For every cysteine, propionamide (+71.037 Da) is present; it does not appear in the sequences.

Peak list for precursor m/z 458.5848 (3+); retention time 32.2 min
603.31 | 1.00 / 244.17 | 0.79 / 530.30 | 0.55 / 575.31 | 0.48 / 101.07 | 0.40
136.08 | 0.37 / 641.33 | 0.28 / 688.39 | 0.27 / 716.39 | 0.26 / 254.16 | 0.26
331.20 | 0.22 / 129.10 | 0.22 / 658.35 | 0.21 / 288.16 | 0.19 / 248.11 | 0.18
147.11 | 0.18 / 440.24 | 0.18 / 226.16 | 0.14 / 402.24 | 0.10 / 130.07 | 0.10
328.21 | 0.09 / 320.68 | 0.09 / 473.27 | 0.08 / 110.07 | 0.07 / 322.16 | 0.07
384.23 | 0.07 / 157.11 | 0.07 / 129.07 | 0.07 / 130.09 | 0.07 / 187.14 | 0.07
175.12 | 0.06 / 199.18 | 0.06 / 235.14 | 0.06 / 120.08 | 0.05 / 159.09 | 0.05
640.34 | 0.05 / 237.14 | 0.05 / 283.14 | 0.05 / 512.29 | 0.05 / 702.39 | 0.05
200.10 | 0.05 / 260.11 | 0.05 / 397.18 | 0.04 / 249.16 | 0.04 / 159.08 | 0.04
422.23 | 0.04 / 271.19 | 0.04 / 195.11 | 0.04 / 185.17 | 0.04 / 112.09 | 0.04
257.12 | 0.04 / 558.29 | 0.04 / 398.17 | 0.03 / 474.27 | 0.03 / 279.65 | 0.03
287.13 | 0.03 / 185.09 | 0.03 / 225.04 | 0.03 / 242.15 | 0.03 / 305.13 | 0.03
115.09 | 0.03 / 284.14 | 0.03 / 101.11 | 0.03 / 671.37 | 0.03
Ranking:
  RPWYIQGAASPK: confident
Modified residues: none
Formula: C64H96N18O16
Monoisotopic mass: 1372.7252 Da
Error: +5.4 ppm
Cleavages seen: 10 of 11
Source protein: Voltage-dependent calcium channel subunit alpha-2/delta-1 (CACNA2D1, P54289)
Order not fixed by the main ion series: R1-P2
What each peak is: 101.07 is Imm-Q, 101.11 is Imm-K, 112.09 is Imm-R-NH3, 129.07 is int(GA), 129.10 is y1-H2O, 130.09 is y1-NH3, 136.08 is Imm-Y, 147.11 is y1, 159.08 is int(AS), 159.09 is Imm-W, 185.09 is int(SP), 200.10 is int(GAA), 226.16 is y2-H2O, 242.15 is int(IQ), 244.17 is y2, 254.16 is b2, 257.12 is int(QGA), 284.14 is int(PW), 287.13 is int(GAAS), 320.68 is y7-H2O++, 331.20 is y3, 384.23 is y4-H2O, 402.24 is y4, 422.23 is b3-H2O, 440.24 is b3, 473.27 is y5, 512.29 is y6-H2O, 530.30 is y6, 575.31 is a4, 603.31 is b4, 640.34 is y7-H2O, 641.33 is y7-NH3, 658.35 is y7, 688.39 is a5, 716.39 is b5

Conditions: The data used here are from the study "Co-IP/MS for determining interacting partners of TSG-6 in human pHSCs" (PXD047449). This sample is of Homo sapiens origin. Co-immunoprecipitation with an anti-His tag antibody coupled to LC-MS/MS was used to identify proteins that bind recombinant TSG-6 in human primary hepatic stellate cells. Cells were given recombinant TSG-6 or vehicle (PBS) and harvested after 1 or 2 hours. Sample conditions: material: primary hepatic stellate cells; treatment: vehicle (PBS); time: 1 h; extract: anti-His tag co-immunoprecipitation. The proteins had been digested by trypsin. MS/MS on Orbitrap Fusion, fragmentation by HCD.